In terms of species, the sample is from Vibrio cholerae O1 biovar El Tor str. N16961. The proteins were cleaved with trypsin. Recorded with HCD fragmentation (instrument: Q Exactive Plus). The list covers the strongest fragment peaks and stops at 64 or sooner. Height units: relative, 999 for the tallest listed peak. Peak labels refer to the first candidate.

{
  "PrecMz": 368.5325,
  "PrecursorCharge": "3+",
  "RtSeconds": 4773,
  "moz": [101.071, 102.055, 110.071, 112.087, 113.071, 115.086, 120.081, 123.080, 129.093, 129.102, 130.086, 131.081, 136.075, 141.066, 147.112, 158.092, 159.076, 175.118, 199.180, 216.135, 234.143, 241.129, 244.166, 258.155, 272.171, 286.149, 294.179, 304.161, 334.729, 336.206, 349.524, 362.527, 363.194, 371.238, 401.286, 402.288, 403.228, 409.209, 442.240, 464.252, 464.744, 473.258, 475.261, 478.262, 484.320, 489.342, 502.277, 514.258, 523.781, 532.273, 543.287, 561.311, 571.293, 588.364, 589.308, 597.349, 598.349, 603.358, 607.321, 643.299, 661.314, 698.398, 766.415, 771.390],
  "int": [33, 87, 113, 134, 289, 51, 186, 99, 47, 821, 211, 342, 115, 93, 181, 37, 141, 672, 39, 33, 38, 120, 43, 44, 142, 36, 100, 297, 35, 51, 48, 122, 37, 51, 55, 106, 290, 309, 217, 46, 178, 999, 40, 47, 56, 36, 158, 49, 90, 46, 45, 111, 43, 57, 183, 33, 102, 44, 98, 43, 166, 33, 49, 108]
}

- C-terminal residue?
  Residue: arginine (R).

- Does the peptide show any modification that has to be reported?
  Nope.

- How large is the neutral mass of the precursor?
  1102.576 Da, calculated as (m/z − 1.00728) × 3.

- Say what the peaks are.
  y7^2+: 473.258
y1: 175.118
a2: 131.081
y6^2+: 409.209
y2: 304.161
y3: 403.228
y7-NH3^2+: 464.744
y5: 661.314
b2: 159.076
Imm-R-NH3: 112.087
precursor-H2O^3+: 362.527
b2-H2O: 141.066
y8^2+: 523.781
Imm-E: 102.055
y4-H2O: 514.258
y8^3+: 349.524
y7-H2O^2+: 464.252
y4: 532.273
internal-KREE: 543.287
y5-H2O: 643.299
y1-NH3: 158.092
y2-H2O: 286.149

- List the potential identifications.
  GTKREEVER (99%)